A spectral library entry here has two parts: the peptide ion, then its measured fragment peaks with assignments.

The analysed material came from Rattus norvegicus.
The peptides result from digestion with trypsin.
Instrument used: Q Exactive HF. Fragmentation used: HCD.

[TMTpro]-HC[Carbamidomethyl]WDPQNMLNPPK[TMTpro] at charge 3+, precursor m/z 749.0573
```
• 451.320 999 <y1+>
• 903.411 966 <b4+>
• 548.373 916 <y2+>
• 645.426 729 <y3+>
• 452.209 689 <b4++>
• 340.162 476 <PQN internal>
• 442.274 429 <b1+>
• 305.215 395 <tag ion>
• 230.170 359
• 226.119 308 <PQ internal>
• 602.305 276 <b2+>
• 414.279 216 <a1+>
• 274.690 208 <y2++>
• 120.081 207
• 388.288 190
• 621.786 187 <b7++>
• 564.765 180 <b6++>
• 323.217 164 <y3++>
• 323.135 123
• 471.202 120 <PQNM internal>
• 323.226 118
• 788.385 114 <b3+>
• 801.517 102
• 233.180 101
• 295.140 100
• 363.211 99
• 404.283 94
• 159.092 89 <W immonium>
• 627.416 88 <y3-H2O+>
• 717.391 87
• 509.249 86
• 760.390 86 <a3+>
• 455.230 85
• 677.380 85
• 574.310 83 <a2+>
• 301.656 81 <b2++>
• 759.469 78 <y4+>
• 550.768 78
• 312.167 77
• 287.658 75
• 607.789 74
• 210.166 72
• 679.375 70
• 401.262 69
• 500.736 68 <b5++>
• 660.387 68
• 895.485 66
• 915.472 64
• 380.698 64
• 175.119 63
• 552.368 62
• 243.109 61 <QN internal>
• 511.296 61
• 462.144 57 <C[Carbamidomethyl]WD internal>
• 687.308 57 <b8++>
• 564.405 56
• 599.276 52
• 620.357 51
• 304.024 50
• 184.108 50
• 376.288 48
• 198.124 47 <PQ-CO internal>
• 248.194 45
• 341.147 45 <DPQ internal>
```
How sure: secure, 99%

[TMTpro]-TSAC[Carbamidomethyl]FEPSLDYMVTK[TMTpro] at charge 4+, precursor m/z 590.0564
```
• 120.081 999 <F immonium>
• 552.368 641 <y2+>
• 451.320 510 <y1+>
• 413.203 469 <PSLD internal>
• 724.362 434 <b4+>
• 564.331 377 <b3+>
• 136.076 318 <Y immonium>
• 633.353 309
• 1000.474 258 <b6+>
• 493.294 242 <b2+>
• 651.437 190 <y3+>
• 185.092 167 <PS internal>
• 406.262 133 <b1+>
• 696.368 132 <a4+>
• 167.082 124 <PS-H2O internal>
• 475.284 123 <b2-H2O+>
• 230.170 115
• 536.337 106 <a3+>
• 305.214 105 <tag ion>
• 871.431 99 <b5+>
• 280.166 93 <PSL-H2O internal>
• 316.150 86 <SLD internal>
• 277.118 79 <FE internal>
• 548.272 77
• 157.097 73 <PS-CO internal>
• 782.477 71 <y4+>
• 546.321 65 <b3-H2O+>
• 173.129 63 <SL-CO internal>
• 843.436 61 <a5+>
• 564.404 57
• 576.267 56 <PSLDY internal>
• 251.103 56 <DY-CO internal>
• 201.123 55 <SL internal>
• 279.098 54 <DY internal>
• 298.176 51 <PSL internal>
• 972.479 46 <a6+>
• 317.180 46
• 551.365 44
• 631.309 44
• 388.288 42
• 280.111 40
• 273.664 40
• 581.359 39
• 233.180 37
• 524.236 37
• 395.192 37
• 941.444 33
• 276.687 32 <y2++>
• 723.360 31
• 410.138 30 <DYM internal>
• 633.424 30 <y3-H2O+>
• 450.316 30
• 381.213 30
• 392.182 29 <LDY internal>
• 323.225 28
• 249.123 27 <FE-CO internal>
• 362.236 26
• 203.121 26
• 267.116 25
• 229.118 25 <LD internal>
• 296.124 25
• 563.327 24
• 558.256 23
• 780.423 23
```
How sure: secure, 99%

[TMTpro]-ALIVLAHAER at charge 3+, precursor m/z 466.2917
```
• 489.335 999 <b2+>
• 602.420 639 <b3+>
• 376.251 630 <b1+>
• 175.119 394 <y1+>
• 583.294 328 <y5+>
• 209.103 315 <AH internal>
• 696.379 250 <y6+>
• 375.198 237 <y3+>
• 321.169 232
• 512.258 231 <y4+>
• 349.164 219
• 256.632 209 <y4++>
• 701.488 184 <b4+>
• 367.175 176
• 413.180 149
• 395.170 126
• 795.447 126 <y7+>
• 305.214 115 <tag ion>
• 348.256 111 <a1+>
• 280.140 103 <AHA internal>
• 322.187 96 <LAH internal>
• 574.425 94 <a3+>
• 420.241 88
• 181.108 88 <AH-CO internal>
• 461.340 83 <a2+>
• 304.161 80 <y2+>
• 418.298 68
• 292.151 62 <y5++>
• 488.333 60
• 158.093 58 <y1-NH3+>
• 495.231 57 <y4-NH3+>
• 185.165 52
• 303.159 51
• 451.320 50
• 179.107 47
• 320.135 47
• 358.172 46 <y3-NH3+>
• 331.154 43
• 120.081 42
• 192.077 42
• 581.362 39
• 304.022 38
• 393.224 38 <LAHA internal>
• 533.325 38
• 566.268 38 <y5-NH3+>
• 340.161 38
• 230.170 36
• 601.416 35
• 136.076 34
• 287.164 33
• 201.087 32 <AE internal>
• 173.092 32 <AE-CO internal>
• 468.277 31
• 355.172 31
• 269.124 29
• 469.240 29
• 452.225 28
• 304.177 27
• 375.247 26
• 662.370 26
• 339.180 25
• 409.183 25 <AHAE internal>
• 908.531 23 <y8+>
• 166.061 23
```
How sure: secure, 99%

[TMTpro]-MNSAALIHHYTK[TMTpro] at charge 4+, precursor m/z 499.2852
```
• 451.320 999 <y1+>
• 436.255 932 <b1+>
• 550.298 729 <b2+>
• 552.368 675 <y2+>
• 715.431 667 <y3+>
• 305.214 510 <tag ion>
• 637.330 473 <b3+>
• 619.320 424 <b3-H2O+>
• 120.081 404
• 442.274 375
• 348.257 355
• 426.749 350 <y4++>
• 275.125 334 <HH internal>
• 781.442 317
• 310.163 285
• 852.489 280 <y4+>
• 230.170 276
• 408.260 252 <a1+>
• 553.331 251
• 301.130 238 <HY internal>
• 136.076 232 <Y immonium>
• 294.693 214
• 258.099 202
• 273.135 187 <HY-CO internal>
• 406.262 173
• 495.278 166 <y5++>
• 251.150 166 <IH internal>
• 175.119 154
• 609.335 148 <a3+>
• 708.368 147 <b4+>
• 247.130 135 <HH-CO internal>
• 364.234 133 <LIH internal>
• 420.177 133
• 522.304 132 <a2+>
• 388.288 121
• 909.501 105
• 184.072 105
• 779.405 104 <b5+>
• 435.271 104 <ALIH internal>
• 156.077 104
• 645.401 102
• 663.346 96
• 233.181 94
• 388.210 94 <IHH internal>
• 210.154 93
• 453.282 92
• 589.341 92
• 842.482 92
• 221.640 92
• 210.160 92
• 841.480 88
• 544.336 88
• 323.204 88
• 295.175 84
• 157.061 84
• 840.475 83
• 407.276 82
• 370.199 82
• 166.061 82
• 588.380 81
• 157.134 80
• 691.339 75 <b4-NH3+>
• 837.465 75
• 223.155 71 <IH-CO internal>
```
How sure: secure, 99%

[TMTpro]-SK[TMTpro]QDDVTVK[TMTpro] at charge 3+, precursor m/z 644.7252
```
• 451.320 999 <y1+>
• 230.170 933
• 136.076 788
• 780.407 708
• 305.215 648 <tag ion>
• 591.835 575 <b5++>
• 175.119 392
• 651.437 337 <y3+>
• 550.389 300 <y2+>
• 233.181 296
• 388.288 288
• 651.365 263
• 750.505 233 <y4+>
• 392.247 229 <b1+>
• 534.321 228 <b4++>
• 210.813 172
• 304.027 148
• 580.325 141
• 886.516 138
• 1611.885 137
• 1027.542 135
• 889.024 131
• 865.534 123 <y5+>
• 1026.539 122
• 1022.525 121
• 911.512 120
• 1621.921 119
• 562.316 118
• 682.887 116 <b7-H2O++>
• 323.225 115
• 691.893 114 <b7++>
• 232.177 114
• 179.170 112
• 641.368 112 <b6++>
• 1025.537 108
• 943.470 108
• 158.093 104
• 278.114 98
• 888.020 96
• 1617.907 94
• 1619.910 94
• 1182.666 93 <b5+>
• 235.144 92
• 1132.637 91
• 530.309 85
• 1125.607 83
• 406.263 83
• 1133.575 82
• 173.150 82
• 1623.917 81
• 222.157 80
• 711.437 80
• 752.411 79
• 186.124 78
• 910.507 76
• 210.807 75
• 364.252 75 <a1+>
• 376.252 74
• 1134.630 72
• 1609.879 72
• 290.185 70
• 1127.612 70
• 147.113 70
• 493.295 66
```
How sure: secure, 99%